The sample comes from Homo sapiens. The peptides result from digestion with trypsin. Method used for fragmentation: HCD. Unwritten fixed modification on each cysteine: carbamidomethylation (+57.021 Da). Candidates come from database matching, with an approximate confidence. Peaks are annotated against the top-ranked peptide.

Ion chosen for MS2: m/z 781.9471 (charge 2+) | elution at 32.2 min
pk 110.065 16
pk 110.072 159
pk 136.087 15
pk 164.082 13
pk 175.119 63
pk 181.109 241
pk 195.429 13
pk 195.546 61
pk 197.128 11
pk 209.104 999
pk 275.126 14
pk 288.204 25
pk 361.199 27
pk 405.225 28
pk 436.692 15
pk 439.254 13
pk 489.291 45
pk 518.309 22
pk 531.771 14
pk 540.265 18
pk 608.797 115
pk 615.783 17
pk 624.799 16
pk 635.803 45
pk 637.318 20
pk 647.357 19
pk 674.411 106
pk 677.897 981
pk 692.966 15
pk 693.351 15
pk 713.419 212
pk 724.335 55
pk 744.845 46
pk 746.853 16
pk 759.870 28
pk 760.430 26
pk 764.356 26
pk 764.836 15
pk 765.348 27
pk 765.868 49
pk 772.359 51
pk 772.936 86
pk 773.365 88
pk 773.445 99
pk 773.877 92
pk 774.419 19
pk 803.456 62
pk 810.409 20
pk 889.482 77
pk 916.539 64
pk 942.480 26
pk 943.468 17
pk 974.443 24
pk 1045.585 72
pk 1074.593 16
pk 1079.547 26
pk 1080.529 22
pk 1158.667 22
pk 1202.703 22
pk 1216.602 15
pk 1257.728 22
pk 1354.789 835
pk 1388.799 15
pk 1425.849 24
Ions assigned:
| m/z | ion |
|---|---|
| 175.119 | y1 |
| 361.199 | y2 |
| 489.291 | y3 |
| 674.411 | y5 |
| 803.456 | y6 |
| 916.539 | y7 |
| 1045.585 | y8 |
| 1158.667 | y9 |
| 1257.728 | y10 |
| 1354.789 | y11 |
| 677.897 | y11^2+ |
| 713.419 | y12^2+ |
| 209.104 | b2 |
| 405.225 | b4 |
| 518.309 | b5 |
| 647.357 | b6 |
| 760.430 | b7 |
| 889.482 | b8 |
| 1074.593 | b10 |
| 1202.703 | b11 |
| 181.109 | a2 |
| 772.936 | parent-18^2+ |
| 773.445 | parent-17^2+ |
| 197.128 | internal PV |
| 439.254 | internal PVLE |
| 110.072 | imm(H) |
What it could be:
#1 HAPVLELEGKKWR: confident, 99%
Mods: none
Molecular formula: C72H115N21O18
Precursor mass error: +4.3 ppm
Share of listed intensity explained: 79%
Cleavages seen: 11 of 12
Protein: Adenylyl cyclase-associated protein 2 (CAP2, P40123)
Neutral mass: 1561.880 Da
Residues the ladder does not order: G9-K10